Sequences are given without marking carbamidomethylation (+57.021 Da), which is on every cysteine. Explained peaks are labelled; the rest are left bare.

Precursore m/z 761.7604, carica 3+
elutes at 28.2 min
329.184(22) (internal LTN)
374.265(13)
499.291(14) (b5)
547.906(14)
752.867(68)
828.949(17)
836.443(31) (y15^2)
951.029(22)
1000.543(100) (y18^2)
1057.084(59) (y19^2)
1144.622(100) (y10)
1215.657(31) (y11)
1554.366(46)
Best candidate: AVLTNIQAEKAPQEVTSEVKK (confidence 90%)
Modified residues: none
Elemental formula: C99H171N27O34
Monoisotopic mass: 2282.2482 Da
Precursor mass error: +4.9 ppm
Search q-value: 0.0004
Order not shown by the fragments: A1-V2, T4-N5, Q7-K10, P12-K21

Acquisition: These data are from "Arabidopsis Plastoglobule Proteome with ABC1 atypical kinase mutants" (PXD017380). Sample: Arabidopsis thaliana. Sample conditions: strain: Col-0; time: 2.5 weeks growth; medium: soil, 16 hour photoperiod. Proteins were subjected to digestion with trypsin. The peptides were measured on Q Exactive.